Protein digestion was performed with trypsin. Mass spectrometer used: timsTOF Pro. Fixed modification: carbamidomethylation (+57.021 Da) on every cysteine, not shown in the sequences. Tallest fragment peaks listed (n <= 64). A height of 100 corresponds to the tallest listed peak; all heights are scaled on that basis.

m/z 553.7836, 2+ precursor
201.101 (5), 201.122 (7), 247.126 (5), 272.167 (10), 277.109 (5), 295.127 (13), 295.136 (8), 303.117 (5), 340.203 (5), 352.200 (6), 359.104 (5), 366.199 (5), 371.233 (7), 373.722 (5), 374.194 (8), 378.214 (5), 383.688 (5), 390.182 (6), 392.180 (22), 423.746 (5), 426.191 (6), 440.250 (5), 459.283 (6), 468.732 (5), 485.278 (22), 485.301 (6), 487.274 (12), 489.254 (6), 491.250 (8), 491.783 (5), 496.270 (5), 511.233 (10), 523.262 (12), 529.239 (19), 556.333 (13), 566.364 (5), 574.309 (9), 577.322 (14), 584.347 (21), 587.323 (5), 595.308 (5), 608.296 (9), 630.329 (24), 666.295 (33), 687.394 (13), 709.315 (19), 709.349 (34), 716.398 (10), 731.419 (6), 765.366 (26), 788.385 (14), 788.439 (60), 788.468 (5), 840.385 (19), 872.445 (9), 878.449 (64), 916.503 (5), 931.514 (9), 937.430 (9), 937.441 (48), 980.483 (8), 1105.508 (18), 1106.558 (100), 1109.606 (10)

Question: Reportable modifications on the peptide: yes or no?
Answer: No, nothing to report.

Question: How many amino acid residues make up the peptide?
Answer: Length: 9 residues.

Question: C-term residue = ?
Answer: Glutamate (E)

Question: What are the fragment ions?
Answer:
295.127	y2 +FE
392.180	y3 +P
529.239	y4 +H
666.295	y5 +H
765.366	y6 +V
878.449	y7 +L
496.270	y8^2 +I
511.233	y4-H2O
201.122	a2
1106.558	prec
374.194	int. VHH
487.274	int. LVHH

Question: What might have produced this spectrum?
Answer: DILVHHPFE (prob. 0.99)

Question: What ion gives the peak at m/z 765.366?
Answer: The peak at m/z 765.366 is assigned to y6, which represents the last 6 residues (VHHPFE), charge 1+.

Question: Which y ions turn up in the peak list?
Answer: y2, y3, y4, y5, y6, y7 and y8.

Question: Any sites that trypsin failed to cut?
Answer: There are none.

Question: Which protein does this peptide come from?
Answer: Polyphosphate kinase (ppk1, A0A0H3C7E3), residues 365 to 373.